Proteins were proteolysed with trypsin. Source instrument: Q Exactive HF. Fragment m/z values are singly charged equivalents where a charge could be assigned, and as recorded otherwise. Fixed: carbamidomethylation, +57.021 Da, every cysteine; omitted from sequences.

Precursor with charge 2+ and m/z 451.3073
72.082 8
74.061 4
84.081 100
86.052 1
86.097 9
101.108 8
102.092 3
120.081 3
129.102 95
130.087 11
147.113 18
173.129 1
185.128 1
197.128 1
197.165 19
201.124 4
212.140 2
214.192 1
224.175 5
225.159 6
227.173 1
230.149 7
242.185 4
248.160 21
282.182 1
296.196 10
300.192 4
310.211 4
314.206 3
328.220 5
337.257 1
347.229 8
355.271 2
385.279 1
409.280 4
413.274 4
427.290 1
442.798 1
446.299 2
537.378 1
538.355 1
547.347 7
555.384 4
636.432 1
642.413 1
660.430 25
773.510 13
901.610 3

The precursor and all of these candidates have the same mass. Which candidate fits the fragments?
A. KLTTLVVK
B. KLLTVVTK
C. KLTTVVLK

Option B, KLLTVVTK.

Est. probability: 99%
Identified fragments:
immonium K-NH3	84.08
y1-H2O	129.10
y6	660.43
y2	248.16
y1	147.11
y7	773.51
y1-NH3	130.09
internal LTV-H2O	296.20
immonium L/I	86.10
immonium V	72.08
y3	347.23
a1	101.11
y5	547.35
y2-H2O	230.15
b2-NH3	225.16
b2-H2O	224.18
b2	242.19
immonium T	74.06
internal LTVV	413.27
b5	555.38
internal TVV	300.19
precursor	901.61
internal LTV	314.21
y4	446.30
b3	355.27
internal LLTV	427.29
b5-H2O	537.38
b5-NH3	538.36
a2	214.19
precursor-NH3^2	442.80
b3-H2O	337.26
y6-H2O	642.41
internal TVV-H2O	282.18